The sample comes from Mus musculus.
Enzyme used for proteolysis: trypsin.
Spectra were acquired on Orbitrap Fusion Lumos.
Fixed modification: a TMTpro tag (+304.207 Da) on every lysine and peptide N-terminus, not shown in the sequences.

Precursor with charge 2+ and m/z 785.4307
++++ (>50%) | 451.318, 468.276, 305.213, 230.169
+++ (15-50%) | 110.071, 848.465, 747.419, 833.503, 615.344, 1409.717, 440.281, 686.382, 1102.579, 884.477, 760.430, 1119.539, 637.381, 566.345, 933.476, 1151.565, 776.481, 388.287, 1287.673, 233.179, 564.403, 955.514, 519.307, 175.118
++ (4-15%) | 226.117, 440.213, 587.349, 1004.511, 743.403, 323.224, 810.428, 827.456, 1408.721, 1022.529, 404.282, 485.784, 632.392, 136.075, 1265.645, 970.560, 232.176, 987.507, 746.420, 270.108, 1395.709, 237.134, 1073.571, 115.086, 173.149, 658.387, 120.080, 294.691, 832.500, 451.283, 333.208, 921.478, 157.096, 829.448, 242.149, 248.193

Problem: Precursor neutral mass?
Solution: (m/z − 1.00728) × 2 = 1568.847 Da.

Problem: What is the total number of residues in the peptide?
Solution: 8 amino acid residues.

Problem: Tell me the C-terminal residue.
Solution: That is lysine (K).

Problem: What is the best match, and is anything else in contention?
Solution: YFAGW[Trp->Kynurenin]ADK
Chance of being right: 90%

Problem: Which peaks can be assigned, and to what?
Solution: 451.318: y_1+, 468.276: b_1+, 305.213: cleaved tag, 615.344: b_2+, 440.281: a_1+, 686.382: b_3+, 1102.579: y_7+, 884.477: y_5+, 1119.539: b_7+, 637.381: y_3+, 566.345: y_2+, 933.476: b_5+, 955.514: y_6+, 587.349: a_2+, 1004.511: b_6+, 743.403: b_4+, 810.428: y_4-NH3+, 827.456: y_4+, 136.075: immonium Y, 658.387: a_3+, 120.080: immonium F